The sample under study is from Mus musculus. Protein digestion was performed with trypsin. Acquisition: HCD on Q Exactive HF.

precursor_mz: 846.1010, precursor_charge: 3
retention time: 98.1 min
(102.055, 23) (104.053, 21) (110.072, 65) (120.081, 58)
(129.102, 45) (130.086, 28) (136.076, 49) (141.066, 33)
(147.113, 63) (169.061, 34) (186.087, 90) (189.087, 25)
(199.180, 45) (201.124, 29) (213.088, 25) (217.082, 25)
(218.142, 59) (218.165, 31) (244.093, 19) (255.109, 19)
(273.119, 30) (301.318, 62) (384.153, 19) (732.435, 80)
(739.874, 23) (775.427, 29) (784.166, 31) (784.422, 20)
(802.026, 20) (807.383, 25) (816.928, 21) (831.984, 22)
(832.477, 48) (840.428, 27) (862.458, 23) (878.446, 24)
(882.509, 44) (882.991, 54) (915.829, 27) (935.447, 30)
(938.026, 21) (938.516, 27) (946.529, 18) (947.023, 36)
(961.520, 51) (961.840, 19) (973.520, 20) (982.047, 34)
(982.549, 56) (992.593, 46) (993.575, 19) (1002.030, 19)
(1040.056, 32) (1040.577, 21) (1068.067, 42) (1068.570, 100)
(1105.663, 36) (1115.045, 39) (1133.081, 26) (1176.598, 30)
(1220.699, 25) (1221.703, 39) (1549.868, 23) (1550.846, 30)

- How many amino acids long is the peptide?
  23 residues long.

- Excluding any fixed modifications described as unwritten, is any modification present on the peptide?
  No.

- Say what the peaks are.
  102.055 = immonium E, 120.081 = immonium F, 129.102 = y(1)-H2O, 130.086 = y(1)-NH3, 147.113 = y(1), 169.061 = b(2)-NH3, 186.087 = b(2), 244.093 = internal GDA, 255.109 = b(3)-H2O, 273.119 = b(3), 384.153 = b(4)-H2O, 732.435 = y(6), 775.427 = y(13)^2+, 831.984 = y(14)^2+, 840.428 = precursor-NH3^3+, 882.509 = y(15)^2+, 938.026 = y(16)-NH3^2+, 946.529 = y(16)^2+, 947.023 = y(16)^2+ isotope, 973.520 = y(17)-NH3^2+, 982.047 = y(17)^2+, 982.549 = y(17)^2+ isotope, 992.593 = y(8), 1068.067 = y(19)^2+, 1068.570 = y(19)^2+ isotope, 1105.663 = y(9), 1220.699 = y(10), 1549.868 = y(13)

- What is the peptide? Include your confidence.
  ANSEGDAQTLTEVDLFISTQRIK (prob. 0.99)

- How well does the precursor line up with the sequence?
  Error -0.2 ppm vs. calculated m/z 846.1012.

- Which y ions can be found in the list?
  y1, y6, y8, y9, y10, y13, y14, y15, y16, y17 and y19.

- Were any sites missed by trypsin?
  1, namely after R21.

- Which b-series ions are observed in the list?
  b2 and b3.